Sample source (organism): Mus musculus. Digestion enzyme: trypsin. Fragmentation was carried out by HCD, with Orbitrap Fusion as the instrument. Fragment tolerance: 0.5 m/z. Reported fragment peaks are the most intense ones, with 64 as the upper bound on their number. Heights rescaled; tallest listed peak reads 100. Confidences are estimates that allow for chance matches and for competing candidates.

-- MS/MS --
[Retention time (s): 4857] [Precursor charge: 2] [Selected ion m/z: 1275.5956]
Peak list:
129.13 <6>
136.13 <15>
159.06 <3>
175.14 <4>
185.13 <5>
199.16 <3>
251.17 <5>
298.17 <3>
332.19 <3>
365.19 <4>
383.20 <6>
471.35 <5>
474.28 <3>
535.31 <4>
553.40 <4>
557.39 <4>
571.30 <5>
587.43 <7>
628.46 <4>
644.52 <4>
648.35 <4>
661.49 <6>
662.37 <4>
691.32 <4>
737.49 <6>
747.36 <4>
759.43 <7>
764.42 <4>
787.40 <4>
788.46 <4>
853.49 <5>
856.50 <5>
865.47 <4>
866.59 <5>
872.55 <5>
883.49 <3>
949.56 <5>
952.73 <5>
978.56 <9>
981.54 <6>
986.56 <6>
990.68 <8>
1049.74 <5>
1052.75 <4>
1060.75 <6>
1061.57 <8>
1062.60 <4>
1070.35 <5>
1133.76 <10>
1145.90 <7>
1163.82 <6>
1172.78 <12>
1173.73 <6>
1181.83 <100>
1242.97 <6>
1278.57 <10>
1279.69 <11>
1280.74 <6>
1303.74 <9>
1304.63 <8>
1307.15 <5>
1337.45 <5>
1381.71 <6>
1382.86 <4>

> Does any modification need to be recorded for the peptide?
No, none to report.

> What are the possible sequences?
TSPPSTPSSPDDTFFNLGDLQNGR
Estimated confidence: secure

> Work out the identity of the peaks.
175.14 y1
474.28 y4
587.43 y5
759.43 y7
872.55 y8
986.56 y9
1133.76 y10
1280.74 y11
1381.71 y12
990.68 y18 2+
1181.83 y22 2+
383.20 b4
571.30 b6
1172.78 y22-H2O 2+
365.19 b4-H2O
553.40 b6-H2O
737.49 b8-H2O
1382.86 y12 13C

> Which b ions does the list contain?
b4 and b6.

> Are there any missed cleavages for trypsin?
Zero missed sites.

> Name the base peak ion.
Peak m/z 1181.83 -> y22 2+: the last 22 residues (PPSTPSSPDDTFFNLGDLQNGR), charge 2+.

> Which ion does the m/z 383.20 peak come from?
The ion b4 accounts for m/z 383.20: the first 4 residues (TSPP), charge 1+.